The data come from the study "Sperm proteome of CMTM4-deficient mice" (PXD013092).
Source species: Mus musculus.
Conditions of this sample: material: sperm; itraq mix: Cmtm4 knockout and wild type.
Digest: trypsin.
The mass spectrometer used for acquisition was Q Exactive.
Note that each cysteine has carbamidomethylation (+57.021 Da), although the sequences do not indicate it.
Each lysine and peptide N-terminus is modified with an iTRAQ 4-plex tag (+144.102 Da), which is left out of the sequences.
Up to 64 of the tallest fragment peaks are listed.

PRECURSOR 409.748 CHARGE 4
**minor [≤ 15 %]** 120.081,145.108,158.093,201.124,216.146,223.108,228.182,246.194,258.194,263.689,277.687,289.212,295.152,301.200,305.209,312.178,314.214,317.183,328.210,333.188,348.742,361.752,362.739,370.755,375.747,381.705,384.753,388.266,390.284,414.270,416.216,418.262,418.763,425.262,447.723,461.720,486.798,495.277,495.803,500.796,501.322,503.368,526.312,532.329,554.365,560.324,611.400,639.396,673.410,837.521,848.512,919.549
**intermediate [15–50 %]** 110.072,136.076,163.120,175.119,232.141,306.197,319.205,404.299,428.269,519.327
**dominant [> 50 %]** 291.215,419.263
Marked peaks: y1 +K (291.215), y2 +I (404.299), y3 +D (519.327), b2 +KH (554.365), b2^2+ (277.687), b3^2+ +T (328.210), b4^2+ +L (384.753), b5^2+ +S (428.269), b3-18^2+ (319.205), b4-18^2+ (375.747), b5-18 (837.521), b5-18^2+ (419.263), b6-18^2+ (500.796), int LS (201.124), imm. H (110.072), imm. Y (136.076), cleaved tag (145.108)
Possible identities:
* KHTLSYVDIK: 0.99
Chemical formula: C67[13C]9H126N17[15N]3O19 | Theoretical neutral mass: 1634.9721 Da | Explained intensity: 54% | Bonds covered: 7 of 9 | Organism: Mus musculus | Residues whose order the peaks leave open: K1-H2, Y6-V7